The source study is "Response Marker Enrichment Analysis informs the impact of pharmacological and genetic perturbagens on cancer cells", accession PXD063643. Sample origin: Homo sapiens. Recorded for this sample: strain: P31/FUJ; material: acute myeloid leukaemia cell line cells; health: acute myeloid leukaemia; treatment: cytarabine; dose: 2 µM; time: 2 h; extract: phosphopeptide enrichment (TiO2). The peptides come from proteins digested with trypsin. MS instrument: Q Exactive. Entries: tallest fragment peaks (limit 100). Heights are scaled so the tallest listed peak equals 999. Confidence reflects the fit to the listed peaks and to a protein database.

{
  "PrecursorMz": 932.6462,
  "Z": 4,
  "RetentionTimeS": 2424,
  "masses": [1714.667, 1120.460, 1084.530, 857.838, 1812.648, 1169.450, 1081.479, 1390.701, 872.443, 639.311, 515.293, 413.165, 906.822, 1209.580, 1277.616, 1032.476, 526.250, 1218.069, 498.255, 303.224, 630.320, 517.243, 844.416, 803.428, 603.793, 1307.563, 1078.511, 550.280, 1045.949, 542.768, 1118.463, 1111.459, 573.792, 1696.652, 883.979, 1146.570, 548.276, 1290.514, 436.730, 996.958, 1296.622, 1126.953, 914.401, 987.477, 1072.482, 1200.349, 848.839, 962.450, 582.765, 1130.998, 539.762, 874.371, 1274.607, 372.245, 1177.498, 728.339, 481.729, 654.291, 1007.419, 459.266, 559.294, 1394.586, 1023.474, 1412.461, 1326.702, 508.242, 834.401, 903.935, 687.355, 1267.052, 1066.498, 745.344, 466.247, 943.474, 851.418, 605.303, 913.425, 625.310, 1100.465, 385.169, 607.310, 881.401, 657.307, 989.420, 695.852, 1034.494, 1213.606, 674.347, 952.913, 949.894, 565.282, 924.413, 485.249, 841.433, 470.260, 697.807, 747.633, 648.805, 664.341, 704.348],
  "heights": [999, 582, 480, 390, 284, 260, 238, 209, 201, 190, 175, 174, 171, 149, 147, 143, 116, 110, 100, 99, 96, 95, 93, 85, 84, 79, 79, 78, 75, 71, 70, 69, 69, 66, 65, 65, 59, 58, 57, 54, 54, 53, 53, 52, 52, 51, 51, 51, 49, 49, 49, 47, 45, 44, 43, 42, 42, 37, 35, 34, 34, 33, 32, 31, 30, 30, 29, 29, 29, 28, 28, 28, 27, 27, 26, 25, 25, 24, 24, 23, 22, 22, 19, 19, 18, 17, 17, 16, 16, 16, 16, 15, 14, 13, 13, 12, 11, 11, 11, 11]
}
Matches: {"MLPHAPGVQM[Oxidation]QAIPEDAIPEES[Phospho]GDEDEDDPDKR": 0.99}
Modified residues: oxidation on M10 and phosphorylation on S22; Elemental formula: C151H236N41O63PS2; Monoisotopic mass: 3726.5703 Da; Bonds covered: 15 of 32; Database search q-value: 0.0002; From protein: Histone deacetylase 1 (HDAC1, Q13547); Protein positions: 372-404; Organism: Homo sapiens; Neutral mass: 3726.556 Da; Order not fixed by the main ion series: M1-A5, P6-G7, P14-I18, P19-S22, G23-D24, D26-E27, P30-R33
Ions assigned: 1714.667 y15-H3PO4 | 1120.460 y20-H3PO4^2 | 857.838 y15-H3PO4^2 | 1812.648 y15 | 1169.450 y20^2 | 1390.701 b13 | 639.311 b12^2 | 515.293 y4 | 413.165 int PEDA | 906.822 y15^2 | 1277.616 b12 | 526.250 int PEDAI | 630.320 y5 | 803.428 b8 | 603.793 b11^2 | 1078.511 b10 | 550.280 b5 | 1118.463 y9 | 1290.514 y11 | 539.762 b10^2 | 1007.419 y18-H3PO4^2 | 1326.702 b13-CH4SO | 745.344 y6 | 466.247 b9^2 | 657.307 int PGVQM[Oxidation]Q | 989.420 y8 | 695.852 b13^2 | 949.894 y17-H3PO4^2 | 704.348 b7